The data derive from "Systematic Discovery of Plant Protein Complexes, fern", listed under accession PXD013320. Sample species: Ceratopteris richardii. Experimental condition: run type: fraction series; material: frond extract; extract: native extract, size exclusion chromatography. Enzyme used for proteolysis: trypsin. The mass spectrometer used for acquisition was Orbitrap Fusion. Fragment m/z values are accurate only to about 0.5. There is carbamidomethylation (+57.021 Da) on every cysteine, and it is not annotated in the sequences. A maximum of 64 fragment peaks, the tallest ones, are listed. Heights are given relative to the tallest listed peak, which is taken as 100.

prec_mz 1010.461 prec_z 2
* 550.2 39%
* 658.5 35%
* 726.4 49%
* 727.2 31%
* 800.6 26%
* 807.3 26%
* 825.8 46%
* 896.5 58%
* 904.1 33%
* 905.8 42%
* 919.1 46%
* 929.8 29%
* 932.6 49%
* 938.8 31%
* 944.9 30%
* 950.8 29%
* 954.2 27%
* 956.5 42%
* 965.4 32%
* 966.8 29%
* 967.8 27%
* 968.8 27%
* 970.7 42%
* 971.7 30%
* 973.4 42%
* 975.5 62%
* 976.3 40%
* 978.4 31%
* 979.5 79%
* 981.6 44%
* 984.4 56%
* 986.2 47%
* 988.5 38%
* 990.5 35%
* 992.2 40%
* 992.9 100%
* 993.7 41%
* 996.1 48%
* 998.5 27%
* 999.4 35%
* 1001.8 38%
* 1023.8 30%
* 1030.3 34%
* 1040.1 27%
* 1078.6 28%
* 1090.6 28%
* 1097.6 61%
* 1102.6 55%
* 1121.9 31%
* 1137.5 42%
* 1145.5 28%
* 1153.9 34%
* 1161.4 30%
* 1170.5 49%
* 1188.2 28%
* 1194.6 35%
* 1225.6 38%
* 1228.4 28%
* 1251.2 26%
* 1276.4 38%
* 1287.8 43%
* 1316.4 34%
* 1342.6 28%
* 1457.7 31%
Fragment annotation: y_7 = 896.5 | y_5 = 726.4 | y_9 = 1137.5 | b_4 = 550.2 | parent-H2O++ = 1001.8 | y_10 = 1194.6 | b_12 = 1457.7 | y_13-H2O++ = 800.6 | y_6-H2O = 807.3
Best candidate: WTDFEM[+15.9949]GLQAVYWETK (90%)
Modifications: oxidation on M6; Chemical formula: C94H130N20O28S; Calculated monoisotopic mass: 2018.9084 Da; Intensity explained: 14%; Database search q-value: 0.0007; Protein match: PIFI-like Ig-like domain-containing protein (KP509_02G104100, A0A8T2V9C9); Residues: 77-92